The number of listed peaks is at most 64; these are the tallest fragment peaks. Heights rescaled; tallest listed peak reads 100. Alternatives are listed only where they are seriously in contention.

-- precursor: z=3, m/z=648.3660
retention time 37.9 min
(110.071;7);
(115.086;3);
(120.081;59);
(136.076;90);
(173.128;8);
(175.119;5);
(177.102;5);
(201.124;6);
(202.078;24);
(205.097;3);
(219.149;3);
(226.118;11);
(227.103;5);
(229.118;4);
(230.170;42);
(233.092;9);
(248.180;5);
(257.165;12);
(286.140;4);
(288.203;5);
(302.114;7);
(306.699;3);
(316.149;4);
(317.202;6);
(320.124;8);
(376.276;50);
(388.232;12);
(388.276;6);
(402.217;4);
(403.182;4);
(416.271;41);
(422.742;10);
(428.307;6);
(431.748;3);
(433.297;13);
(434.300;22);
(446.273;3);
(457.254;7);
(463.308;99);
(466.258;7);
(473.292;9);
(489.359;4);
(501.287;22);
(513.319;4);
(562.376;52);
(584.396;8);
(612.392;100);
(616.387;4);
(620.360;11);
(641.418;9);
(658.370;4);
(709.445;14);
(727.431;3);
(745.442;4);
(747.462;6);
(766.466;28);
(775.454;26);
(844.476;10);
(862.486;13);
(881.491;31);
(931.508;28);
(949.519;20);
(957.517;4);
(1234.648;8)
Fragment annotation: y1 376.276, y2 463.308, y3 562.376, y4 709.445, y5 766.466, y6 881.491, b1 317.202, b2 416.271, b3 513.319, b4 612.392, b5 775.454, b6 862.486, b7 949.519, b10 1234.648, b6-H2O 844.476, b7-H2O 931.508, a2 388.276, a4 584.396, a5 747.462, internal-SI-CO 173.128, internal-GF-CO 177.102, internal-SI 201.124, internal-GF 205.097, internal-IN(+0.98) 229.118, internal-IN(+0.98)G 286.140, internal-SIN(+0.98) 316.149, internal-N(+0.98)GF 320.124, internal-SSIN(+0.98) 403.182, F immonium 120.081, Y immonium 136.076, intact tag 230.170
Peptide matches: {"(+229.16)-SVPVYSSIN(+0.98)GFVSK(+229.16)": "confident"}
Modified residues: a TMT 6/10/11-plex tag on the N-terminus, deamidation on N9 and a TMT 6/10/11-plex tag on K14
Molecular formula: C84[13C]8H145N17[15N]2O26
Monoisotopic mass: 1942.0817 Da
Matched intensity: 75%
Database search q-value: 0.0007
Measured neutral mass: 1942.076 Da
Order not fixed by the main ion series: none

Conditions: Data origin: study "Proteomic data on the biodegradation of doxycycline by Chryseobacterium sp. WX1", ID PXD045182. The sample analysed here came from Chryseobacterium sp. P567. The digestion used trypsin. The instrument was Orbitrap Exploris 480, and the fragmentation method was HCD.